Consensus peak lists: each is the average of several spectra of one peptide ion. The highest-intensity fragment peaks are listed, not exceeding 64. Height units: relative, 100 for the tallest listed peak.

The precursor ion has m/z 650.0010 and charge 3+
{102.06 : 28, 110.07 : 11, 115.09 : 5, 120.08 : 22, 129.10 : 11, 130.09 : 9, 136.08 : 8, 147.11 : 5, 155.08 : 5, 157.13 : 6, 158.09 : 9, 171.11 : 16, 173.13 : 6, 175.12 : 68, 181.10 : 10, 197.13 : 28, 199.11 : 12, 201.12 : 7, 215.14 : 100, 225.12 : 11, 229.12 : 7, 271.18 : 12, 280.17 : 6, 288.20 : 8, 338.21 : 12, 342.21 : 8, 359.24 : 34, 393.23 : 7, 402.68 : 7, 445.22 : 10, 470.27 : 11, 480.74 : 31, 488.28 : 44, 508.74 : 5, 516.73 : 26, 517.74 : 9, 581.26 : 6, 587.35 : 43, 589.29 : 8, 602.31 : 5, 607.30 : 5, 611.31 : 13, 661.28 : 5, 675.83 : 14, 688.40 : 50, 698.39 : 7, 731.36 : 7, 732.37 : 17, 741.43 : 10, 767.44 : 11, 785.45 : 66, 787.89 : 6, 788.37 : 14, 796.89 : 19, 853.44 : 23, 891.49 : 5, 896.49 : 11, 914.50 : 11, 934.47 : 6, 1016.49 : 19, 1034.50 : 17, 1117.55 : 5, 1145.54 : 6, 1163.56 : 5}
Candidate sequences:
1) ELLEIEGLDEPTVEALR, carrying a sodium ion in place of a proton (+21.982 Da) at an undetermined site (99%)
Protein: Transcription termination/antitermination protein NusA (nusA, P0AFF6); Location: 391-407; Species: Escherichia coli
Fragment assignments:
- 175.12: y1
- 288.20: y2
- 359.24: y3
- 488.28: y4
- 587.35: y5
- 688.40: y6
- 785.45: y7
- 393.23: y7²⁺
- 914.50: y8
- 611.31: y11²⁺
- 675.83: y12²⁺
- 732.37: y13²⁺
- 796.89: y14²⁺
- 853.44: y15²⁺
- 1034.50: b9
- 1163.56: b10
- 158.09: y1-NH3
- 271.18: y2-NH3
- 342.21: y3-NH3
- 470.27: y4-H2O
- 767.44: y7-H2O
- 896.49: y8-H2O
- 517.74: y9-NH3²⁺
- 602.31: y11-H2O²⁺
- 787.89: y14-H2O²⁺
- 788.37: y14-NH3²⁺
- 225.12: b2-H2O
- 338.21: b3-H2O
- 1016.49: b9-H2O
- 1145.54: b10-H2O
- 102.06: a1
- 215.14: a2
- 171.11: internal GL
- 173.13: internal TV-CO
- 181.10: internal PT-H2O
- 199.11: internal PT
- 201.12: internal TV
- 229.12: internal VE

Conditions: The material is from Escherichia coli. Spectra were acquired by HCD fragmentation.